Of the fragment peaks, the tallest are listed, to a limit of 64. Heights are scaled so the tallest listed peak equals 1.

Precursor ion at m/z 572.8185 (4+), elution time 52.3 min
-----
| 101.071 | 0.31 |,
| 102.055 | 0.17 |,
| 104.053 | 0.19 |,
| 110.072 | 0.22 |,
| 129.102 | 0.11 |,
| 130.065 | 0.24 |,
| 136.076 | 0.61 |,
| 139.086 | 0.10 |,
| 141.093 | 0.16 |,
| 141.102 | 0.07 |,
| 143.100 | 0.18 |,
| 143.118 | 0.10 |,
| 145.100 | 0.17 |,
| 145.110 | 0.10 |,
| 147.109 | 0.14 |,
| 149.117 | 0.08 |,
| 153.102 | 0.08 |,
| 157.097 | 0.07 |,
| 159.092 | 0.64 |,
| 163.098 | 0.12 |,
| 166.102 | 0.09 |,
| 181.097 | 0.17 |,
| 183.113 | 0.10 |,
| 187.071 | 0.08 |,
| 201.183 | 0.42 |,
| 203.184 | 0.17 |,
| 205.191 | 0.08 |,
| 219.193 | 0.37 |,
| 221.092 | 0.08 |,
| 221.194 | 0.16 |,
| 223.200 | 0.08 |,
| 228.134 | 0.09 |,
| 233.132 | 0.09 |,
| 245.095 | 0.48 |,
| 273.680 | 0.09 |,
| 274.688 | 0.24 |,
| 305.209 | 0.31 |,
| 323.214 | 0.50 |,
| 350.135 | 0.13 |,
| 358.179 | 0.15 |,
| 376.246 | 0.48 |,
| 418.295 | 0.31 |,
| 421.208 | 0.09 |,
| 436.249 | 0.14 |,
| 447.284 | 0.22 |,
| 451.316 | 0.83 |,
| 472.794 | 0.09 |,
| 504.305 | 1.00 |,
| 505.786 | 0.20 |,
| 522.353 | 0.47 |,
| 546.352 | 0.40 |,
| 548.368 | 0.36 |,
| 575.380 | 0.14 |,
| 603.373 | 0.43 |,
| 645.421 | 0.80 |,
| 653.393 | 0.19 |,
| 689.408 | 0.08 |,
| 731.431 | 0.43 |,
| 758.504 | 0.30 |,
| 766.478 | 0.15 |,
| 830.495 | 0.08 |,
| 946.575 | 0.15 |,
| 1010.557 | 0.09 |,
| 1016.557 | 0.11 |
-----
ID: (itraq8)-AAGVQVEGYVPM(ox)LMAK(itraq8) (98%)
PTMs: an iTRAQ 8-plex tag on the N-terminus, oxidation on M12 and an iTRAQ 8-plex tag on K16 | Theoretical neutral mass: 2287.2530 Da | Matched intensity: 44% | Bond coverage: 12 of 15 | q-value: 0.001
Matched peaks:
504.305	b3
451.316	y1
136.076	Y immonium
376.246	b1
522.353	y2
603.373	b4
731.431	b5
101.071	Q immonium
305.209	intact tag
447.284	b2
505.786	y6^2+
653.393	y3
104.053	M immonium
102.055	E immonium
358.179	internal-PM(ox)L
766.478	y4
575.380	a4
350.135	internal-EGY
1016.557	b8
228.134	internal-AGV
1010.557	y6
830.495	b6

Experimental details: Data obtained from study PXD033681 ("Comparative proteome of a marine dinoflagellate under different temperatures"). The sample is from Prorocentrum donghaiense. Experimental condition: material: cells; medium: K medium in filtered seawater (30 psu); itraq mix: 19, 22, 25 and 28 °C, two biological replicates each. Cleaved with trypsin. MS2 spectra: HCD, acquired on Q Exactive.